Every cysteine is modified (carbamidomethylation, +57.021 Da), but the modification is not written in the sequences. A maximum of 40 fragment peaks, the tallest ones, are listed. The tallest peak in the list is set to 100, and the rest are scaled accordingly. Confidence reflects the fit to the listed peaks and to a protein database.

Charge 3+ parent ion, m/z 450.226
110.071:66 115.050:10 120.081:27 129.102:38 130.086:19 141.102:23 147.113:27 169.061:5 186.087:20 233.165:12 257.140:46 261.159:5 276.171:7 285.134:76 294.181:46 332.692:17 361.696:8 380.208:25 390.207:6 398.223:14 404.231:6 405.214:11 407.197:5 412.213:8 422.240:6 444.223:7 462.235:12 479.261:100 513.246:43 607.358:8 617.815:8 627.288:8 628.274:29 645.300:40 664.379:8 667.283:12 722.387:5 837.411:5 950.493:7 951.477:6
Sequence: HFLDDK[+114.0429]GQFK (confident, 99%)
Mods: a diglycine remnant of ubiquitin on K6; Chemical formula: C61H89N17O18; Intensity explained: 77%; Cleavages seen: 8 of 9; Neutral mass: 1347.656 Da
Assignments: {"110.07": "immonium H", "120.08": "immonium F", "129.10": "y1-H2O", "130.09": "y1-NH3", "147.11": "y1", "186.09": "int(GQ)", "233.17": "int(FL-CO)", "257.14": "a2", "261.16": "int(FL)", "276.17": "y2-H2O", "285.13": "b2", "294.18": "y2", "380.21": "b3-H2O", "398.22": "b3", "404.23": "y3-H2O", "405.21": "y3-NH3", "422.24": "y3", "444.22": "parent-H2O+++", "462.24": "y4-NH3", "479.26": "y4", "513.25": "b4", "628.27": "b5"}

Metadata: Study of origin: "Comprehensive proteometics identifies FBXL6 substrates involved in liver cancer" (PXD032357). Organism(s): Mus musculus. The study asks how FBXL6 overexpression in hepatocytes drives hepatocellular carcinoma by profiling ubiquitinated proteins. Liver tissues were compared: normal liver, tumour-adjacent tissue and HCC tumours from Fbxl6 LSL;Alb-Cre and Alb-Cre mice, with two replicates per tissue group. Tissue ground in liquid nitrogen, lysed in 8 M urea with protease inhibitors and sonicated; proteins digested and ubiquitinated peptides enriched for label-free quantitative ubiquitomics on an Orbitrap Fusion. Sample conditions: material: liver tissue; health: tumour-adjacent tissue. Protein cleavage by trypsin. For these measurements the instrument was Orbitrap Fusion and fragmentation was done by HCD.